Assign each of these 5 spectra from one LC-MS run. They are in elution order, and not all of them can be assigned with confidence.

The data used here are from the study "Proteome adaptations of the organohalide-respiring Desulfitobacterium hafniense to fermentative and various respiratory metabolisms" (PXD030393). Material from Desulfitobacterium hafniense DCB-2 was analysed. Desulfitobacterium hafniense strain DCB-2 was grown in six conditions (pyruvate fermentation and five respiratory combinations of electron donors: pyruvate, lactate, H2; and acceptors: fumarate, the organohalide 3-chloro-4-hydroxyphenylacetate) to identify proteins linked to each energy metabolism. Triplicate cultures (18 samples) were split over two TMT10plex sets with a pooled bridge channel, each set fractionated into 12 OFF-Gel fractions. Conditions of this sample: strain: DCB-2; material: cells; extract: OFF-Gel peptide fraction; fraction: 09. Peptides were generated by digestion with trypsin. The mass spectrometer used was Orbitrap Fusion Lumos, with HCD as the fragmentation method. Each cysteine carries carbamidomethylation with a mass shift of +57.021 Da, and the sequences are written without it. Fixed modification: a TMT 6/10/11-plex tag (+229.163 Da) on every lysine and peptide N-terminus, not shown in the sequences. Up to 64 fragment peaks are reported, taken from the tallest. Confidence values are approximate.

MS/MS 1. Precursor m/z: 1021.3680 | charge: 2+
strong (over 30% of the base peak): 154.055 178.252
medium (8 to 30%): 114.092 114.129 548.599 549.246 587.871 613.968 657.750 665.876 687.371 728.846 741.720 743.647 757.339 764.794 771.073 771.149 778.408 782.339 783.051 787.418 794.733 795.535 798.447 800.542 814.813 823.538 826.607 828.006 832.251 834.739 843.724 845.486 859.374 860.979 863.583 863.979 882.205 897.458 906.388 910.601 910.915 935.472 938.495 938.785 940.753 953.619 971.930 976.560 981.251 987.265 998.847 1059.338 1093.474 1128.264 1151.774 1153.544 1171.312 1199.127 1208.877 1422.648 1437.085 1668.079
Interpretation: no confident match

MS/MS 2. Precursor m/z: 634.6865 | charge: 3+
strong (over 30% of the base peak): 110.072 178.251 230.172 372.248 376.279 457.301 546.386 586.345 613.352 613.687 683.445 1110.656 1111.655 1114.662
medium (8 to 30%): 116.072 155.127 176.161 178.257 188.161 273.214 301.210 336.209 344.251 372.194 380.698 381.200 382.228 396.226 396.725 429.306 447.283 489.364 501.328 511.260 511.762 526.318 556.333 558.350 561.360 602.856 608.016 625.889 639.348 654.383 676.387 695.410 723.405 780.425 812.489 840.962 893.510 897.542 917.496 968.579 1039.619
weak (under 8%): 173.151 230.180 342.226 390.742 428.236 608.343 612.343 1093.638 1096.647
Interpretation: GIRDHLSAM[Oxidation]DNAK (30%); alternatively something unlisted (70%)
Peak identities: 376.279 y1+ +K | 561.360 y3+ +NA | 676.387 y4+ +D | 336.209 b4++ | 654.383 b4-NH3+ | 396.226 b5-NH3++ | 110.072 immonium H | 230.172 intact tag

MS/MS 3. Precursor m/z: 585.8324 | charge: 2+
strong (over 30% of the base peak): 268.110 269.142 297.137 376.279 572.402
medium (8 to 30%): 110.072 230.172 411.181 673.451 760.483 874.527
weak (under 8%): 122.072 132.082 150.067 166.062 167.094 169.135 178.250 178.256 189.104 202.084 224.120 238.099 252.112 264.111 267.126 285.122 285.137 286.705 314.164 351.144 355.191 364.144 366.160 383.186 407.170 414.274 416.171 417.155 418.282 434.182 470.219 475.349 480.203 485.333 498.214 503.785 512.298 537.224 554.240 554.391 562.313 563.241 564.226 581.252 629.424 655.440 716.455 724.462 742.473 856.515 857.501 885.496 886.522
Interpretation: unidentified

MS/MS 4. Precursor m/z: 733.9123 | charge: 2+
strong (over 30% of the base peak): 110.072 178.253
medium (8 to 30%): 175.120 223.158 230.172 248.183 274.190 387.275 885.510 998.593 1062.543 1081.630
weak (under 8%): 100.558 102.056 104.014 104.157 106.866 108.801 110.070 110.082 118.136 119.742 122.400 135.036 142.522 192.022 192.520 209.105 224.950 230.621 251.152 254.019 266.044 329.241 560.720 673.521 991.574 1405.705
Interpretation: no reliable match

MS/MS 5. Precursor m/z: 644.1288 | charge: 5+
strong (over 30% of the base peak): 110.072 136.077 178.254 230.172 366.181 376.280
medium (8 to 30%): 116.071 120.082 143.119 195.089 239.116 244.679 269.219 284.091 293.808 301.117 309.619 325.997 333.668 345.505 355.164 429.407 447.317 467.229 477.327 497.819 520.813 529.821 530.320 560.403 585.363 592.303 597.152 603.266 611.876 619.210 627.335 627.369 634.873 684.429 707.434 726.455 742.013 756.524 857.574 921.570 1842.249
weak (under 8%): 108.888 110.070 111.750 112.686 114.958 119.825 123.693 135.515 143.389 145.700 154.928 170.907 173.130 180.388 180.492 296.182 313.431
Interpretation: no confident match